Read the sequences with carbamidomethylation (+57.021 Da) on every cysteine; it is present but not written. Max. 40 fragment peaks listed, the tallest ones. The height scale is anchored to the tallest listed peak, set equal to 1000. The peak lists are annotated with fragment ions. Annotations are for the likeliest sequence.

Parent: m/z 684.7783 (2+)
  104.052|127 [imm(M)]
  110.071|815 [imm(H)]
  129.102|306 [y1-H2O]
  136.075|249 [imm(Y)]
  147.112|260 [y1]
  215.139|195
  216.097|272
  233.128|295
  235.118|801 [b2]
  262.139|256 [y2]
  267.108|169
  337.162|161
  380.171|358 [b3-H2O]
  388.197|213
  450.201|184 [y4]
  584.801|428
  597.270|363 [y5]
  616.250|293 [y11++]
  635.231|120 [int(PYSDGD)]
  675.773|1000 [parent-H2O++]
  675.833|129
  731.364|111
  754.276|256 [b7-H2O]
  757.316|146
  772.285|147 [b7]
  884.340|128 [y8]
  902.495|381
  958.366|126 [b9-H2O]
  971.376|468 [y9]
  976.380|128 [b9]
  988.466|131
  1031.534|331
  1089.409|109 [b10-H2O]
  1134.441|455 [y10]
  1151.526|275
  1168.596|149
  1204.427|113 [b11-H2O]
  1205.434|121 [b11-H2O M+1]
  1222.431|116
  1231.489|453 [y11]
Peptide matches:
1) HPYSDGDFGMDK 0.99
PTMs: none
Monoisotopic mass: 1367.5452 Da
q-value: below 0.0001
Order not fixed by the main ion series: D5-D7
Looks chimeric with: AQHEGEDIIISR (2+), giving b3 337.162, y8 902.495, y9 1031.534, y10 1168.596

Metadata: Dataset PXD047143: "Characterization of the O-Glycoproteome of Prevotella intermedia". Sample origin: Prevotella intermedia ATCC 25611 = DSM 20706. Recorded for this sample: strain: ATCC 25611. The peptides come from proteins digested with trypsin. Run on Orbitrap Fusion Lumos.